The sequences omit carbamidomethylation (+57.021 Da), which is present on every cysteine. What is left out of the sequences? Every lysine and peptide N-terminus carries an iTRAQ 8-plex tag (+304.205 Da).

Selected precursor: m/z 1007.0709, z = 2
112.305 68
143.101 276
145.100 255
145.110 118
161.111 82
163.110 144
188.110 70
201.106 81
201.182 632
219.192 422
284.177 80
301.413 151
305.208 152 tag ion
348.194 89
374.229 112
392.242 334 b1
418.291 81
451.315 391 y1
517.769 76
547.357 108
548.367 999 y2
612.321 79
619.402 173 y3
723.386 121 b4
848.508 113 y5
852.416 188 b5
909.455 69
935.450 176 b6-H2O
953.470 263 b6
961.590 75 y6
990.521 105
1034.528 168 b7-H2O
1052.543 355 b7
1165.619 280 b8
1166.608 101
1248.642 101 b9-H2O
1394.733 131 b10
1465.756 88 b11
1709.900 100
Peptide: STTEETVITQAPK
Confidence: 99%
Alternatives: -
Modifications: only the fixed ones
Monoisotopic mass: 2012.1251 Da
Error: +1.1 ppm
Species: Penaeus vannamei
Precursor neutral mass: 2012.127 Da

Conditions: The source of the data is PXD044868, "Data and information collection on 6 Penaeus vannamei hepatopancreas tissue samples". The sample analysed here came from Penaeus vannamei. Conditions of this sample: material: hepatopancreas; treatment: white spot syndrome virus infection; time: 12 h post infection. The protease used was trypsin. Recorded on Q Exactive HF.